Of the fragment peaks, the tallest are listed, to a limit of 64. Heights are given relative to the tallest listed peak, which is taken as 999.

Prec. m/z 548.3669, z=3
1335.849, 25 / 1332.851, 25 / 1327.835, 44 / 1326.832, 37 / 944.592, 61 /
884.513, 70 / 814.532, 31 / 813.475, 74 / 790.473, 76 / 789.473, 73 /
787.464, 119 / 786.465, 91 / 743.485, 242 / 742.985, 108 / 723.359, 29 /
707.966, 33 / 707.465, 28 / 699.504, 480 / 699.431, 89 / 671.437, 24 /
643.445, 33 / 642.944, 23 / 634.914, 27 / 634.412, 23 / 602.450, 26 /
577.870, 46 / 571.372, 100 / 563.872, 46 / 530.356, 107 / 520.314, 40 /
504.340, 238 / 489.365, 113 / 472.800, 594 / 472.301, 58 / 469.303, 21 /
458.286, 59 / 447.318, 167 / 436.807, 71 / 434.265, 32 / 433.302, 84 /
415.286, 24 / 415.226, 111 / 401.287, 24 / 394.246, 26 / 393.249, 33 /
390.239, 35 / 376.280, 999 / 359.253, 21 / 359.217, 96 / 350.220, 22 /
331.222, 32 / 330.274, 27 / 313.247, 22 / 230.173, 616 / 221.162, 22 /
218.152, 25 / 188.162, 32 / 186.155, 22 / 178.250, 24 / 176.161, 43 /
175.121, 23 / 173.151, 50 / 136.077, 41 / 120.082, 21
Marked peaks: 376.28 (y1), 489.37 (y2), 602.45 (y3), 699.50 (y4), 814.53 (y5), 642.94 (y7++), 359.22 (b1), 472.30 (b2), 415.29 (b3++), 944.59 (b4), 472.80 (b4++), 577.87 (b6++), 634.41 (b7++), 359.25 (y1-NH3), 331.22 (a1), 230.17 (tag ion), 634.91 (b7++ isotope), 643.45 (y7++ isotope)
First choice: [TMT6plex]-EIK[TMT6plex]DPLLK[TMT6plex] - high, 99%
Elemental formula: C68[13C]12H138N13[15N]3O19; Monoisotopic mass: 1642.0638 Da; Bond coverage: 7 of 7; Source protein: Arginase (Dhaf_0755, B8FW33); Organism: Desulfitobacterium hafniense; Order taken from the database: none

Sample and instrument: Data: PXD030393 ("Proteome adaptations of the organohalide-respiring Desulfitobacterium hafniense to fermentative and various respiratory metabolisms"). Sample source (organism): Desulfitobacterium hafniense DCB-2. Experimental condition: strain: DCB-2; material: cells; extract: OFF-Gel peptide fraction; fraction: 07. Digested with trypsin. MS instrument: Orbitrap Fusion Lumos | fragmentation: HCD.